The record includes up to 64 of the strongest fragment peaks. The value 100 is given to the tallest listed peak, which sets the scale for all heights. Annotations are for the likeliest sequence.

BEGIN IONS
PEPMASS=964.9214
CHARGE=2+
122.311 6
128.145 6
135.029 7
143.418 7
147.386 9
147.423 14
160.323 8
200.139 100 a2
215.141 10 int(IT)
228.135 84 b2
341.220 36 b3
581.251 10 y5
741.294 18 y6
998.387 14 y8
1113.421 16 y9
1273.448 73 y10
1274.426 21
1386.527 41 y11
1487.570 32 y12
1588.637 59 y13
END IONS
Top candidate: NIITTIC[Carbamidomethyl]DEQC[Carbamidomethyl]TMSDK - 0.99
PTMs: carbamidomethylation on C7 and carbamidomethylation on C11
Molecular formula: C76H129N21O31S3
Calculated mass: 1927.8326 Da
Error: -2.2 ppm
Explained intensity: 86%
Stretches of unproven order: N1-I2, E9-Q10, T12-K16

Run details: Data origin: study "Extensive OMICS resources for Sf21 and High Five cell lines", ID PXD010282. Species listed for the study: Spodoptera frugiperda and Trichoplusia ni. Proteins were proteolysed with trypsin. Peaks come from MaxQuant's processed lists, in which most multiply charged fragments are given as 1+.